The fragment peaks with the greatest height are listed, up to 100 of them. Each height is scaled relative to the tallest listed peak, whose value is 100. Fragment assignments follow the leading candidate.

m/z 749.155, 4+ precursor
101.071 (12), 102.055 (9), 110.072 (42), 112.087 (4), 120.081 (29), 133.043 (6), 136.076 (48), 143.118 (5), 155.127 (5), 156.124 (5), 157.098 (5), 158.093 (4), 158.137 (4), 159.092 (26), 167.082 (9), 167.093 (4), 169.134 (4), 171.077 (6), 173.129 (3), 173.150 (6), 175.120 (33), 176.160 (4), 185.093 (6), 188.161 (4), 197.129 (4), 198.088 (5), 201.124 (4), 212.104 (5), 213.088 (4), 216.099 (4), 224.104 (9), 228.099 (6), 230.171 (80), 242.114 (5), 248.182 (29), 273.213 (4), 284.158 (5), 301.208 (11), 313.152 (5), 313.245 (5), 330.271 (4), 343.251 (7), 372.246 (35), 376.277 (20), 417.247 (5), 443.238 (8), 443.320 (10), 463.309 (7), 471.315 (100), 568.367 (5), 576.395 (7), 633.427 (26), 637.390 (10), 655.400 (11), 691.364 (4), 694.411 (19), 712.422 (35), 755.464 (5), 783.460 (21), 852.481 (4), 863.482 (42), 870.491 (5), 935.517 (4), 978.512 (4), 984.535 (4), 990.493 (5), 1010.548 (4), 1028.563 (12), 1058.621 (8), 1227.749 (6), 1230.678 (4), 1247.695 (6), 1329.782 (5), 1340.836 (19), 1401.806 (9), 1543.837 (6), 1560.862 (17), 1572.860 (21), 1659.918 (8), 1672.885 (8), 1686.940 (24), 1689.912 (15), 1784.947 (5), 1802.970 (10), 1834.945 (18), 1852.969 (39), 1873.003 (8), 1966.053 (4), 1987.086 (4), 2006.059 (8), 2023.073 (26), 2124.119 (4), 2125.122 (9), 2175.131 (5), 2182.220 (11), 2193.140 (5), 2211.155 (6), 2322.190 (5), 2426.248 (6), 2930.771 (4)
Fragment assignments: y1 +R at 175.120 | y3 +K[TMT6plex]T at 633.427 | b1 +[TMT6plex]-A at 301.208 | b2 +A at 372.246 | b3 +V at 471.315 | b4 +P at 568.367 | b5 +S at 655.400 | b6 +G at 712.422 | b7 +A at 783.460 | b8 +S at 870.491 | b10 +TG at 1028.563 | y1-NH3 at 158.093 | y13-NH3 at 1834.945 | y17-NH3 at 2193.140 | b5-H2O at 637.390 | b6-H2O at 694.411 | b8-H2O at 852.481 | b10-H2O at 1010.548 | a1 at 273.213 | a3 at 443.320 | a7 at 755.464 | internal SGA-H2O at 198.088 | internal SGA at 216.099 | internal PSG-H2O at 224.104 | internal PSG at 242.114 | internal PSGA at 313.152 | E immonium at 102.055 | R-NH3 immonium at 112.087 | Y immonium at 136.076 | cleaved tag at 230.171
Proposed peptide: [TMT6plex]-AAVPSGASTGIYEALELRDNDK[TMT6plex]TR at M+1
Chance of being right: 90%
Alternatives: -
PTMs: a TMT 6/10/11-plex tag on the N-terminus and a TMT 6/10/11-plex tag on K22; Monoisotopic mass: 2991.6031 Da; Intensity explained: 45%; Bond coverage: 11 of 23; Residues the ladder does not order: T9-G10, I11-D21, K22-T23

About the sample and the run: Organism(s): Homo sapiens. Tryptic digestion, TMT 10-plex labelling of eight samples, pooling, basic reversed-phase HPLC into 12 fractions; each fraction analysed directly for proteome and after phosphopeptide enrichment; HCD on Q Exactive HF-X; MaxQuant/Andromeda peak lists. Sample conditions: strain: iPSC line with NKX2-1 GFP and SFTPC tdTomato reporters; material: iPSC-derived alveolar epithelial type 2 cells; genotype: doxycycline-inducible KRAS G12D in AAVS1; extract: whole proteome; tmt mix: doxycycline vs vehicle. The proteins had been digested by trypsin. Instrument of acquisition: Q Exactive HF-X. The peak lists were processed by MaxQuant, which moves fragments of known charge to their 1+ m/z.